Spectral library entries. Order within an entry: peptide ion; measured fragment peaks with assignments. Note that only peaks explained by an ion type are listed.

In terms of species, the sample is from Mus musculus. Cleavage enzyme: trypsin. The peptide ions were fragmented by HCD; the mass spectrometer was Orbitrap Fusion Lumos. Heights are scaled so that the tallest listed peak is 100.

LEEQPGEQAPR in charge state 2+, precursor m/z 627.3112
- 215.14, 15 "a2"
- 240.10, 6 "int EQ-H2O"
- 243.13, 21 "b2"
- 258.11, 8 "int EQ"
- 272.17, 5 "y2"
- 343.21, 4 "y3"
- 369.14, 3 "int EEQ-H2O"
- 372.18, 8 "b3"
- 377.70, 17 "y7(2+)"
- 387.15, 4 "int EEQ"
- 432.72, 5 "y8-H2O(2+)"
- 471.27, 4 "y4"
- 500.24, 6 "b4"
- 657.33, 5 "y6"
- 754.39, 100 "y7"
- 865.42, 3 "y8-NH3"
- 882.44, 11 "y8"
- 1011.49, 16 "y9"
Confidence in the match: confident

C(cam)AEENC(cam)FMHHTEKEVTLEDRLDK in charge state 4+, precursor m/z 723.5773
- 133.04, 16 "a1"
- 147.11, 6 "y1"
- 204.08, 56 "a2"
- 232.08, 43 "b2"
- 361.12, 23 "b3"
- 646.36, 8 "y5"
- 719.08, 42 "p-H2O(4+)"
- 719.33, 80 "p-NH3(4+)"
- 719.57, 100 "p-NH3(4+) 13C"
- 763.37, 8 "y18(3+)"
- 775.40, 18 "y6"
- 788.43, 8 "y13(2+)"
- 801.38, 26 "y19(3+)"
- 844.40, 31 "y20(3+)"
- 856.95, 14 "y14(2+)"
- 887.42, 84 "y21(3+)"
- 911.10, 25 "y22(3+)"
- 925.48, 8 "y15(2+)"
- 989.53, 25 "y8"
- 991.01, 7 "y16(2+)"
- 991.51, 9 "y16(2+) 13C"
- 1064.53, 6 "y17(2+)"
- 1088.61, 9 "y9"
Confidence in the match: confident

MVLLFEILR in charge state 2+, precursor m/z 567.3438
- 120.08, 13 "imm(F)"
- 203.12, 70 "a2"
- 231.12, 54 "b2"
- 344.20, 28 "b3"
- 677.40, 64 "y5"
- 790.48, 53 "y6"
- 903.57, 100 "y7"
- 1002.65, 24 "y8"
Confidence in the match: confident

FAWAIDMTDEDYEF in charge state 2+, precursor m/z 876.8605
- 120.08, 52 "imm(F)"
- 136.08, 100 "imm(Y)"
- 159.09, 38 "imm(W)"
- 166.09, 53 "y1"
- 258.12, 16 "int AW"
- 277.12, 94 "y2-H2O"
- 293.11, 31 "int YE"
- 405.19, 30 "b3"
- 461.15, 14 "int TDED"
- 476.23, 87 "b4"
- 561.32, 17 "a5"
- 589.31, 41 "b5"
- 704.34, 21 "b6"
- 835.39, 19 "b7"
- 918.42, 10 "b8-H2O"
- 936.42, 14 "b8"
- 1295.52, 42 "b11"
Confidence in the match: confident